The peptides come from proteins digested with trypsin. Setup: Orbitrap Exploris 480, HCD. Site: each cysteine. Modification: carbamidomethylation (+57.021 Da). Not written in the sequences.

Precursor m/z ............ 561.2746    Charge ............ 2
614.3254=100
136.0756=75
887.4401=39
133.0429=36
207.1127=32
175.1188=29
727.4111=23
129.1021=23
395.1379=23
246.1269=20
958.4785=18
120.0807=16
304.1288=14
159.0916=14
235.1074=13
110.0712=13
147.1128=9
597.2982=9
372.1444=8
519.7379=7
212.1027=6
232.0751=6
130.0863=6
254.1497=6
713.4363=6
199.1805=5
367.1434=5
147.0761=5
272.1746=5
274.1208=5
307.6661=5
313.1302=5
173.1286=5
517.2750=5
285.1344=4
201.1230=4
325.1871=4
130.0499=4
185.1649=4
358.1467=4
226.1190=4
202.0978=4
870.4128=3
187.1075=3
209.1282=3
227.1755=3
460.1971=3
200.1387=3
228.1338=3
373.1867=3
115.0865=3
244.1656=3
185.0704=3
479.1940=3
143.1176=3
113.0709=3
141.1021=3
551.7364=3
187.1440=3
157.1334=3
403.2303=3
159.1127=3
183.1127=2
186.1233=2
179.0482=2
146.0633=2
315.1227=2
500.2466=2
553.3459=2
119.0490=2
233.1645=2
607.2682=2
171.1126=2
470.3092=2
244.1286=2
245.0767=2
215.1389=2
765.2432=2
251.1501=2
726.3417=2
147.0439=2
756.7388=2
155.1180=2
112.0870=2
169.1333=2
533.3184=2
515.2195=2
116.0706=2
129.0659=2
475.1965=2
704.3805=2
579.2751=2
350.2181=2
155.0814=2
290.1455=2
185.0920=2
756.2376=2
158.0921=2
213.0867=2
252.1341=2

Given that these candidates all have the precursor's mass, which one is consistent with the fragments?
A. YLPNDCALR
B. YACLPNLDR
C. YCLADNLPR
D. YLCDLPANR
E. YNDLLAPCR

B, sequence YACLPNLDR. Number of matched b and y ions: 2 for A, 11 for B, 5 for C, 2 for D and 2 for E.

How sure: firm, 99%
Peak identities:
mz,ion
175.1188,y(1)
290.1455,y(2)
403.2303,y(3)
517.2750,y(4)
614.3254,y(5)
307.6661,y(5) 2+
727.4111,y(6)
887.4401,y(7)
958.4785,y(8)
235.1074,b(2)
395.1379,b(3)
158.0921,y(1)-NH3
500.2466,y(4)-NH3
597.2982,y(5)-NH3
870.4128,y(7)-NH3
207.1127,a(2)
367.1434,a(3)
200.1387,internal NL-CO
212.1027,internal PN
228.1338,internal NL
232.0751,internal AC
246.1269,internal CL-CO
274.1208,internal CL
325.1871,internal LPN
112.0870,imm. R-NH3
133.0429,imm. C(cam)
136.0756,imm. Y